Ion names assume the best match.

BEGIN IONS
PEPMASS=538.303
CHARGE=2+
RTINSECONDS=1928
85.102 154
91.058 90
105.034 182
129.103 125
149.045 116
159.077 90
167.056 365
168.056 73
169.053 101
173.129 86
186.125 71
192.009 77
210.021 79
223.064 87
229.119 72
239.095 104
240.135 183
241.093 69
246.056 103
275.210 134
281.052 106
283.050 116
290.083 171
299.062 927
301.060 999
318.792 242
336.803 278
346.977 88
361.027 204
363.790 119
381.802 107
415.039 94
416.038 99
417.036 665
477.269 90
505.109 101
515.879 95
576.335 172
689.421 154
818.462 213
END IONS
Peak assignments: 275.21 (y2); 477.27 (y4); 576.34 (y5); 689.42 (y6); 818.46 (y7); 159.08 (b2); 129.10 (y1-H2O); 240.14 (b3-H2O)
ID: GTVEIVSDKK, probability 90%
PTMs: none
Chemical formula: C46H82N12O17
Cleavages seen: 6 of 9
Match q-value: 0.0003

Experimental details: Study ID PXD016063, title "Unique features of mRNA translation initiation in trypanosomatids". The study's record names Leishmania tarentolae and Trypanosoma cruzi strain CL Brener. Proteins were proteolysed with trypsin. The experiment used Q Exactive as its mass spectrometer.